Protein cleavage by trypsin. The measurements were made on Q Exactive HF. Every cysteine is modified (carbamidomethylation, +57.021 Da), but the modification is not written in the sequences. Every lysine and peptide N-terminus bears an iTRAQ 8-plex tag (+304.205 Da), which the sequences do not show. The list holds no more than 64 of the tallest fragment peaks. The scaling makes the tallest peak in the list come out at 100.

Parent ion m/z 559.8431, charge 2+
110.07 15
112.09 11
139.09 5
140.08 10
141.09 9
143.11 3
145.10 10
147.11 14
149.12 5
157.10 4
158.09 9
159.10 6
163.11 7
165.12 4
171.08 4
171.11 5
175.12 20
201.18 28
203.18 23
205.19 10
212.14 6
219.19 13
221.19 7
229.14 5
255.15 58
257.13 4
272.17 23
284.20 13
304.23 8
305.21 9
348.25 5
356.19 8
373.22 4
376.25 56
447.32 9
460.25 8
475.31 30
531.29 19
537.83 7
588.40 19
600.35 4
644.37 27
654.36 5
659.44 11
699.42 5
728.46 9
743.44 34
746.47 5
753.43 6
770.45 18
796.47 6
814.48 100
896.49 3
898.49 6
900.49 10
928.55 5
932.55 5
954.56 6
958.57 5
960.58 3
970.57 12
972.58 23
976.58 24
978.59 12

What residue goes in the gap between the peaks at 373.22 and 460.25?
Here the gap is 87.03, a match for serine (S) with its residue mass of 87.03.

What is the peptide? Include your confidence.
AVLASTPR (confidence 0.99)

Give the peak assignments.
112.09 -> imm. R-NH3, 158.09 -> y1-NH3, 175.12 -> y1, 255.15 -> y2-NH3, 272.17 -> y2, 284.20 -> internal VLA, 348.25 -> a1, 356.19 -> y3-NH3, 373.22 -> y3, 376.25 -> b1, 447.32 -> a2, 460.25 -> y4, 475.31 -> b2, 531.29 -> y5, 588.40 -> b3, 644.37 -> y6, 659.44 -> b4, 728.46 -> b5-H2O, 743.44 -> y7, 746.47 -> b5

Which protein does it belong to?
MMS19 nucleotide excision repair protein (A0A8C2PFN2), residues 247 to 254 (not unique: other genes encoding it, 5).

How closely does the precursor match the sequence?
Error -4.1 ppm vs. calculated m/z 559.8454.

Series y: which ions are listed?
y1, y2, y3, y4, y5, y6 and y7.